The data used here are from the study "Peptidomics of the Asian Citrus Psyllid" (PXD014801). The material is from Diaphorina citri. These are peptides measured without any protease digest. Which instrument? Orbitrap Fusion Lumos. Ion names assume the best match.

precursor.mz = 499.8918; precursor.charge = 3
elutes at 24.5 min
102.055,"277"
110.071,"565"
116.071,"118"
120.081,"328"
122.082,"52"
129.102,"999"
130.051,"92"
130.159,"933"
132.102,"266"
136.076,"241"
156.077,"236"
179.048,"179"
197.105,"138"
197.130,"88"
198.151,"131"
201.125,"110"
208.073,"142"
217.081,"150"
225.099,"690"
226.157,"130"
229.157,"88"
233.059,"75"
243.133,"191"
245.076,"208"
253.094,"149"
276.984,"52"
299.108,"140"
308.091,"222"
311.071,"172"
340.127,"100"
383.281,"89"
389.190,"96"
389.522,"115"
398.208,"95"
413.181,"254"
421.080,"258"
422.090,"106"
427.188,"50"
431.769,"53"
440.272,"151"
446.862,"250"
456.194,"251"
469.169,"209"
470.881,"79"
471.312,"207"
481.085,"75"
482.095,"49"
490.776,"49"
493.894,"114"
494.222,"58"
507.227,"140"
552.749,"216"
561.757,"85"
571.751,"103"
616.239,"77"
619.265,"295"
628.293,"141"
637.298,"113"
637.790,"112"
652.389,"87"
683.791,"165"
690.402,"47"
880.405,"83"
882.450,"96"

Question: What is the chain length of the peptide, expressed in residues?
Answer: The peptide has 13 residues.

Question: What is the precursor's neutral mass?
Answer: M = (m/z − 1.00728) × 3 = 1496.654 Da.

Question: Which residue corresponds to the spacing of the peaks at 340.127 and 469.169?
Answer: The gap is 129.042, which matches glutamate (E), residue mass 129.043.

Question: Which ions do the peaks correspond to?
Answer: y1+ at 132.102, y7++ at 398.208, y8+ at 882.450, y11++ at 637.298, y12+++ at 470.881, b2+ at 225.099, b3+ at 340.127, b4+ at 469.169, b5+ at 616.239, b10++ at 561.757, b11++ at 619.265, b12++ at 683.791, y2-H2O+ at 243.133, y11-H2O++ at 628.293, b10-H2O++ at 552.749, a2+ at 197.105, parent-H2O+++ at 493.894, parent-NH3+++ at 494.222, immonium E at 102.055, immonium H at 110.071, immonium F at 120.081

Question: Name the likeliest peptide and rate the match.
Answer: SHDEFSGPKHDEL 99%